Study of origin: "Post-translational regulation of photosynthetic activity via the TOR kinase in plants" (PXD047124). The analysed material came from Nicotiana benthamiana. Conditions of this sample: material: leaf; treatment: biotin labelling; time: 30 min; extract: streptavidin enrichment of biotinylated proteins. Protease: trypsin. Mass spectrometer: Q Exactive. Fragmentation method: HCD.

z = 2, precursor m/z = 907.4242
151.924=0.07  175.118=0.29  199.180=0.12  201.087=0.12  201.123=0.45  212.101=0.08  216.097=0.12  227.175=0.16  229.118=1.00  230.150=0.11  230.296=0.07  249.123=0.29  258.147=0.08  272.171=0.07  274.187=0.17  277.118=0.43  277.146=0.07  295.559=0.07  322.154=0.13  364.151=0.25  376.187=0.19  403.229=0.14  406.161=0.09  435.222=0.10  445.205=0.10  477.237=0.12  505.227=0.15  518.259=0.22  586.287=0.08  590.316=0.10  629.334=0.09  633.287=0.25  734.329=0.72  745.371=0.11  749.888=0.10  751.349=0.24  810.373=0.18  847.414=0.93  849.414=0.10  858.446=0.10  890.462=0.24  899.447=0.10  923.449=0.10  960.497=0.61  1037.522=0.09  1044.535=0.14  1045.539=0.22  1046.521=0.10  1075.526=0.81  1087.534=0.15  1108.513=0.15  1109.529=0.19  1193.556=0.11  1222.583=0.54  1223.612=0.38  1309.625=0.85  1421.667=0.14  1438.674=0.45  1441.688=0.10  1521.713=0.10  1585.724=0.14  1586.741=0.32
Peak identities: 229.118 [b2+], 847.414 [y7+], 1309.625 [y11+], 1075.526 [y9+], 734.329 [y6+], 960.497 [y8+], 1222.583 [y10+], 1438.674 [y12+], 201.123 [a2+], 277.118 [EF internal], 175.118 [y1+], 249.123 [EF-CO internal], 633.287 [y5+], 364.151 [FES internal], 518.259 [y4+], 376.187 [b3+], 274.187 [y2+], 227.175 [IL internal], 505.227 [b4+], 403.229 [y3+], 1585.724 [y13+], 477.237 [a4+], 199.180 [IL-CO internal], 406.161 [EFE internal]
Suggested sequence: VEFESFDILTDDEVR
Probability: 0.99
Modifications: none
Matched intensity: 65%
Cleavages seen: 13 of 14
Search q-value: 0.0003